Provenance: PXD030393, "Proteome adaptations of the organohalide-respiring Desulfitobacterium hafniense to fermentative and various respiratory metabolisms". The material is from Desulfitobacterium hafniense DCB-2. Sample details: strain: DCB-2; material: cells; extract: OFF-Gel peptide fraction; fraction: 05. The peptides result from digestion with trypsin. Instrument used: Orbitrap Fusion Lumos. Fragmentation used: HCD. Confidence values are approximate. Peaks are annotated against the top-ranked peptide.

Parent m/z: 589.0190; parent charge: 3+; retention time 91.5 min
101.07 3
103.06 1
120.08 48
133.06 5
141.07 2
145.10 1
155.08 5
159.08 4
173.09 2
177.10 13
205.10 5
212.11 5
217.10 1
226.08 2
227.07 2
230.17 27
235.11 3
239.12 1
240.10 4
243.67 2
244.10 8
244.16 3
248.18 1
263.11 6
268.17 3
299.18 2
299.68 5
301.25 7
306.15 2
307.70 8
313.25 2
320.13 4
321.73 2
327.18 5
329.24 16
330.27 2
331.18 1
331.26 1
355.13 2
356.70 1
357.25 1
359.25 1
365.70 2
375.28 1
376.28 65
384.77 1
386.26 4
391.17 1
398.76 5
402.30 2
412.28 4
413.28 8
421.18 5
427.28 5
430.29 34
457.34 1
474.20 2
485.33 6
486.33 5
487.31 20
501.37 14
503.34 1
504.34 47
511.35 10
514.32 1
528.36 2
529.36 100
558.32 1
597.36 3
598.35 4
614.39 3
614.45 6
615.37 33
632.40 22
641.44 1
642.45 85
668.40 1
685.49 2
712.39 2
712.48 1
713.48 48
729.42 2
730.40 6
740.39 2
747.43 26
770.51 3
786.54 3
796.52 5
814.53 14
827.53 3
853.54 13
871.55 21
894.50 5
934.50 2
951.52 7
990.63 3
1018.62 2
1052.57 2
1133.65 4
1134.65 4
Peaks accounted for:
101.07,imm. Q
120.08,imm. F
141.07,internal TG-H2O
145.10,internal AT-CO
155.08,internal AT-H2O
159.08,internal TG
173.09,internal AT
177.10,internal GF-CO
205.10,internal GF
230.17,intact tag
235.11,internal FD-CO
244.10,internal DQ
244.16,y2-NH3++
263.11,internal FD
301.25,a1
306.15,internal TGF
320.13,internal GFD
329.24,b1
359.25,y1-NH3
365.70,y4-NH3++
376.28,y1
391.17,internal FDQ
402.30,a2
412.28,b2-H2O
421.18,internal TGFD
430.29,b2
486.33,y2-H2O
487.31,y2-NH3
501.37,a3
504.34,y2
511.35,b3-H2O
529.36,b3
614.39,y3-H2O
614.45,a4
615.37,y3-NH3
632.40,y3
642.45,b4
685.49,a5
713.48,b5
729.42,y4-H2O
730.40,y4-NH3
747.43,y4
786.54,a6
796.52,b6-H2O
814.53,b6
853.54,b7-H2O
871.55,b7
894.50,y5
934.50,y6-NH3
951.52,y6
990.63,a8
1018.62,b8
1052.57,y7
1133.65,b9
1134.65,b9 isotope
Rank 1: [TMT6plex]-VTVIATGFDQQK[TMT6plex]
Probability: 0.99
Modified residues: a TMT 6/10/11-plex tag on the N-terminus and a TMT 6/10/11-plex tag on K12
Formula: C74[13C]8H135N17[15N]2O23
Error: +9.3 ppm
Matched intensity: 87%
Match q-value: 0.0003
Source protein: Cell division protein FtsZ (ftsZ, B8FT51)
Protein positions: 308-319